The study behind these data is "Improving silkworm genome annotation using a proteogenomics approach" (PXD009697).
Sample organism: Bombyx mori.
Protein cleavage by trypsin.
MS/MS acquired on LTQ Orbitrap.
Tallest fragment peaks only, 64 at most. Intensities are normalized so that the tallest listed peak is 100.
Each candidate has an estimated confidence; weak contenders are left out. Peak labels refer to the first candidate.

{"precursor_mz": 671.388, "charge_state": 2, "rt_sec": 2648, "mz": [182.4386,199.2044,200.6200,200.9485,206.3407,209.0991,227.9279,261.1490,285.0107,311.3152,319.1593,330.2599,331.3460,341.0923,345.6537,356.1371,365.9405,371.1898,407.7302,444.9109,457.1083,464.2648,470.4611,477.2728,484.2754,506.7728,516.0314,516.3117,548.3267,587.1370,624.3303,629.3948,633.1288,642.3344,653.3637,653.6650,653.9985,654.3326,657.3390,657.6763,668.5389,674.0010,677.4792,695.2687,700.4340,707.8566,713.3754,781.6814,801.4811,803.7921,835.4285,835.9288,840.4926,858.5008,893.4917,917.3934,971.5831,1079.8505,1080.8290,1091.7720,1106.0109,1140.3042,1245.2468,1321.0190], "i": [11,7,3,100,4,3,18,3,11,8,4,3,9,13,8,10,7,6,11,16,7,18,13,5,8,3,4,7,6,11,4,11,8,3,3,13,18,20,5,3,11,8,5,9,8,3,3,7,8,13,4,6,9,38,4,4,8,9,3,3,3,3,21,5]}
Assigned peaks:
b(4): 371.1898
b(5): 484.2754
y(4): 516.3117
y(11)-H2O 2+: 548.3267
b(7)-H2O: 624.3303
y(5): 629.3948
b(7): 642.3344
y(6): 700.4340
b(8): 713.3754
y(7): 801.4811
y(8)-H2O: 840.4926
y(8): 858.5008
y(9): 971.5831
Peptide: IDAALGTAIDLIR, probability 99%
Modifications: none | Monoisotopic mass: 1340.7664 Da | Intensity explained: 19% | Termini: one end was not made by the enzyme | Residues whose order the peaks leave open: I1-A4, D10-R13